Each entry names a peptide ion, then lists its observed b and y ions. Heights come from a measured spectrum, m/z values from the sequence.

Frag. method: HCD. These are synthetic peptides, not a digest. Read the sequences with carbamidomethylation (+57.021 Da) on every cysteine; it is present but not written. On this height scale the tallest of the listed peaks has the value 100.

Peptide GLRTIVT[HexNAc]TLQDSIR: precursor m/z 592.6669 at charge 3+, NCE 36
171.113	8	b2
175.119	41	y1
271.176	3	b5^2+
288.203	9	y2
327.214	25	b3
375.235	100	y3
428.262	5	b4
490.262	25	y4
541.346	11	b5
618.321	54	y5
640.414	33	b6
731.405	33	y6
832.452	28	y7
1286.731	3	b10

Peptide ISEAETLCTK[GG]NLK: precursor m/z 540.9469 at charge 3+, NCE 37
147.113	31	y1
201.123	25	b2
260.197	15	y2
330.166	3	b3
374.240	32	y3
401.203	4	b4
439.232	6	y6^2+
530.246	4	b5
616.378	34	y4
631.293	4	b6
717.425	50	y5
877.456	100	y6
990.540	38	y7
1091.588	40	y8
1220.630	11	y9
1291.667	8	y10

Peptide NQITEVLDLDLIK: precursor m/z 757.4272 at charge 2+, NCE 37
147.113	11	y1
243.109	100	b2
260.197	11	y2
356.193	24	b3
373.281	12	y3
415.255	3	y7^2+
488.308	13	y4
586.283	2	b5
601.392	15	y5
685.352	5	b6
716.419	9	y6
798.436	2	b7
829.503	11	y7
928.571	7	y8
1057.614	5	y9
1158.662	12	y10
1271.746	4	y11

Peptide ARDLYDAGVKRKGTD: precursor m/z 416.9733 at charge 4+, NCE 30
134.045	8	y1
228.146	1	b2
235.092	2	y2
311.182	4	y9^3+
343.172	37	b3
352.706	5	y6^2+
402.240	6	y7^2+
420.209	3	y4
430.751	38	y8^2+
456.257	67	b4
466.270	72	y9^2+
477.600	2	b13^3+
511.283	2	b14^3+
523.783	100	y10^2+
576.310	6	y5
605.315	10	y11^2+
619.320	8	b5
704.405	13	y6
734.347	9	b6
803.473	2	y7
860.495	5	y8

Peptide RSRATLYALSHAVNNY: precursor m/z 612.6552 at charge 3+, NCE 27
182.081	9	y1
296.124	23	y2
343.209	2	b6^2+
410.167	23	y3
460.259	6	b8^2+
509.235	6	y4
516.801	15	b9^2+
560.317	45	b10^2+
580.273	2	y5
628.847	77	b11^2+
664.365	89	b12^2+
713.899	100	b13^2+
717.331	2	y6
770.921	38	b14^2+
796.913	6	y14^2+
804.363	4	y7
827.942	9	b15^2+